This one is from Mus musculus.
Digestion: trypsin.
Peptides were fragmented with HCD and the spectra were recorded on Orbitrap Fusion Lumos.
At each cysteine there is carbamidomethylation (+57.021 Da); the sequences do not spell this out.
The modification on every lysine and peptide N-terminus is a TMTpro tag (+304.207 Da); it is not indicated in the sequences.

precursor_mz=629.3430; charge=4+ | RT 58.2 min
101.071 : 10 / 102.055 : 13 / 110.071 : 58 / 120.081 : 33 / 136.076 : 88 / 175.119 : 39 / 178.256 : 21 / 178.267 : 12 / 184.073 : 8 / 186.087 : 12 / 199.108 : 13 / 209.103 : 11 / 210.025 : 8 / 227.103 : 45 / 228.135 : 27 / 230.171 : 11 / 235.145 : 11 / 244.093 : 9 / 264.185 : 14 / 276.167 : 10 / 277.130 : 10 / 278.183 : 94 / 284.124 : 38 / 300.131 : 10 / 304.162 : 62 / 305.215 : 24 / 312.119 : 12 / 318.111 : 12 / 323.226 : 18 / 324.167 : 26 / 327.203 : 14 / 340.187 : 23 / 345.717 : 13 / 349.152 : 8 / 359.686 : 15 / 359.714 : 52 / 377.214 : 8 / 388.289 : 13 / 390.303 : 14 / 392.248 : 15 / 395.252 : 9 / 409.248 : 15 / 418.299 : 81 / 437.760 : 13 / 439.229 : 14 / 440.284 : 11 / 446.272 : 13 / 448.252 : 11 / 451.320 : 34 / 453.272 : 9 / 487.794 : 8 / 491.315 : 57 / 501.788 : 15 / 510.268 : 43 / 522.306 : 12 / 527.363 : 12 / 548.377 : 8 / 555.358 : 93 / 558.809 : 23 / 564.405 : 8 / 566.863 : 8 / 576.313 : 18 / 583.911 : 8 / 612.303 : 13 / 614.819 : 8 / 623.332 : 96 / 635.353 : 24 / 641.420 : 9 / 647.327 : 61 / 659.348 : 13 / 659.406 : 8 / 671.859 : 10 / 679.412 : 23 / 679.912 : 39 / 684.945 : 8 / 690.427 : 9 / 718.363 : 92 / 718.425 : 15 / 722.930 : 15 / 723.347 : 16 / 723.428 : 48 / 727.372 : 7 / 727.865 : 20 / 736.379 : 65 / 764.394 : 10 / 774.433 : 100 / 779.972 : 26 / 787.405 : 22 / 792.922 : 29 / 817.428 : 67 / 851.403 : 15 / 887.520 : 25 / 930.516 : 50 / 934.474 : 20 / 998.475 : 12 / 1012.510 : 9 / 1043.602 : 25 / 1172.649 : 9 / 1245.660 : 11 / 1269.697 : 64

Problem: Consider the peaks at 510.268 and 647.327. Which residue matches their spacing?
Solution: Here the gap is 137.059, a match for histidine (H) with its residue mass of 137.059.

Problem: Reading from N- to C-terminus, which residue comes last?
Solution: Arginine, i.e. R.

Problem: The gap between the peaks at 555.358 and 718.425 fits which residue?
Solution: Spacing 163.067 -> tyrosine (Y), residue mass 163.063.

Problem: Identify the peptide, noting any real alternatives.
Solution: IHYVGQNEPELLVAHAYTR
Chance of being right: 99%
Other candidates: none found

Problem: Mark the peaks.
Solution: 101.071 is Q immonium | 102.055 is E immonium | 110.071 is H immonium | 136.076 is Y immonium | 175.119 is y1 | 186.087 is int(GQ) | 199.108 is int(EP-28) | 209.103 is int(AH) | 227.103 is int(EP) | 244.093 is int(NE) | 276.167 is y2 | 278.183 is b2^2+ | 300.131 is int(GQN) | 305.215 is whole tag | 324.167 is y5^2+ | 340.187 is int(PEL) | 359.686 is y6^2+ | 359.714 is b3^2+ | 390.303 is a1 | 409.248 is b4^2+ | 418.299 is b1 | 437.760 is b5^2+ | 439.229 is y3 | 453.272 is int(PELL) | 501.788 is b6^2+ | 510.268 is y4 | 522.306 is y9^2+ | 527.363 is a2 | 555.358 is b2 | 558.809 is b7^2+ | 614.819 is b8-17^2+ | 623.332 is b8^2+ | 635.353 is y11^2+ | 647.327 is y5 | 671.859 is b9^2+ | 690.427 is a3 | 718.363 is y6 | 718.425 is b3 | 727.372 is b10-18^2+ | 727.865 is b10-17^2+ | 736.379 is b10^2+ | 792.922 is b11^2+ | 817.428 is y7 | 930.516 is y8 | 1043.602 is y9 | 1172.649 is y10 | 1245.660 is b8 | 1269.697 is y11